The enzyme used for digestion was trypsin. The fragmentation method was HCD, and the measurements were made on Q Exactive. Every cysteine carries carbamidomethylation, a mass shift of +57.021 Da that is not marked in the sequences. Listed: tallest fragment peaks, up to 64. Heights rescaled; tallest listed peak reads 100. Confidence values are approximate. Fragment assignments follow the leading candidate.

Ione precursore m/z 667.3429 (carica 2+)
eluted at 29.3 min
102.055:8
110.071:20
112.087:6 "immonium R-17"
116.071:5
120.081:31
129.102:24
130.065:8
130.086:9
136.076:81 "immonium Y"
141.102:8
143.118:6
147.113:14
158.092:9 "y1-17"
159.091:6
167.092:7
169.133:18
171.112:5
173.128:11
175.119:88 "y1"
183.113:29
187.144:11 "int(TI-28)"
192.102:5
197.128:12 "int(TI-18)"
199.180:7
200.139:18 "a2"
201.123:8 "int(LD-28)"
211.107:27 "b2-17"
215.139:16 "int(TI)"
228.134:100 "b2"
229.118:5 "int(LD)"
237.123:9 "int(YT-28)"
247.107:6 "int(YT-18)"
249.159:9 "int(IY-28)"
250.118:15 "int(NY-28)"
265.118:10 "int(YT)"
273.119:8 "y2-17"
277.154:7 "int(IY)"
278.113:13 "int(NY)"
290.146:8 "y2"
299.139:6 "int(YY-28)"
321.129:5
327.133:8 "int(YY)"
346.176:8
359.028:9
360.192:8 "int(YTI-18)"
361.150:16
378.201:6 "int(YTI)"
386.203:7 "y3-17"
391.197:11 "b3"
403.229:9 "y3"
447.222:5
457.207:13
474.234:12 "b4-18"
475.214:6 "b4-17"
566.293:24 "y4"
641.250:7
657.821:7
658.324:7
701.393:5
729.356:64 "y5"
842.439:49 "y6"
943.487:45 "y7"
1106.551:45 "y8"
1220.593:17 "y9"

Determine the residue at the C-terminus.
Arginine, R.

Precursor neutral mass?
The m/z less the proton mass (1.00728), all multiplied by 2, is 1332.671 Da.

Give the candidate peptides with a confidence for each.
{"INYTIYYLDR": "99%"}

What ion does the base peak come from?
Peak m/z 228.134 -> b2: the first 2 residues (IN), charge 1+.

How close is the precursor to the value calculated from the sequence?
With a calculated m/z of 667.3430, the error comes to -0.1 ppm.

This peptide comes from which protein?
Peptide chain release factor 1 (prfA, B5Y8S6, Coprothermobacter proteolyticus), residues 322 to 331.

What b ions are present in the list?
b2 and b3.